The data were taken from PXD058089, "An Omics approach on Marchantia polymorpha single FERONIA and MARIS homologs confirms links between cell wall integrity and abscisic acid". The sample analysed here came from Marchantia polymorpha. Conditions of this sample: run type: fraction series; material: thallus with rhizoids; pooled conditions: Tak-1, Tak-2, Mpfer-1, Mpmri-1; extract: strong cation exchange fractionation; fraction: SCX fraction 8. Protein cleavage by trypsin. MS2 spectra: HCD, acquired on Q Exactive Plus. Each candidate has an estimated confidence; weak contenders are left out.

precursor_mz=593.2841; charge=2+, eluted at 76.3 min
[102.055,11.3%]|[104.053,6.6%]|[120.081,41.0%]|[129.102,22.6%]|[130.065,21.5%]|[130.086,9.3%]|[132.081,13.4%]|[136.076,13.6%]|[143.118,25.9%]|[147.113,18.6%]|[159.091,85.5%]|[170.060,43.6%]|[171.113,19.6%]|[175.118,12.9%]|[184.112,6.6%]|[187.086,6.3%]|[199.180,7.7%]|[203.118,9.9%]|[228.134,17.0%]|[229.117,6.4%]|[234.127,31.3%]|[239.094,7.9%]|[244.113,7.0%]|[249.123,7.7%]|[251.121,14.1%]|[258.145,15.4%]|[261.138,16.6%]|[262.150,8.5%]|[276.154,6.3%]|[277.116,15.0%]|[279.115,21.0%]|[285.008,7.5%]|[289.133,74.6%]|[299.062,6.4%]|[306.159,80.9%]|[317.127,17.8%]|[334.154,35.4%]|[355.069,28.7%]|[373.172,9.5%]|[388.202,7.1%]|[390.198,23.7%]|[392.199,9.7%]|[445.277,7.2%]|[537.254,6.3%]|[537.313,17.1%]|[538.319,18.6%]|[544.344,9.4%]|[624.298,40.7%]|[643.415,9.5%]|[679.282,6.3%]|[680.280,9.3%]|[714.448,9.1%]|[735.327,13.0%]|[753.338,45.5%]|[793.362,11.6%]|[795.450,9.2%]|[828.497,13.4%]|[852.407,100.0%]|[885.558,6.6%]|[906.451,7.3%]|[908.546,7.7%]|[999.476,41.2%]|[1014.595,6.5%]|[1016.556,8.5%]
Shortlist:
  WFVESFNEK | near certain, 99%
PTMs: none | Formula: C57H76N12O16 | Error: +2.9 ppm | Matched intensity: 48% | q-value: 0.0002
Annotation: 102.055: immonium E, 120.081: immonium F, 129.102: y1-H2O, 130.086: y1-NH3, 147.113: y1, 159.091: immonium W, 229.117: internal-VE, 258.145: y2-H2O, 276.154: y2, 306.159: a2, 334.154: b2, 373.172: y3-NH3, 390.198: y3, 624.298: y5, 735.327: y6-H2O, 753.338: y6, 852.407: y7, 999.476: y8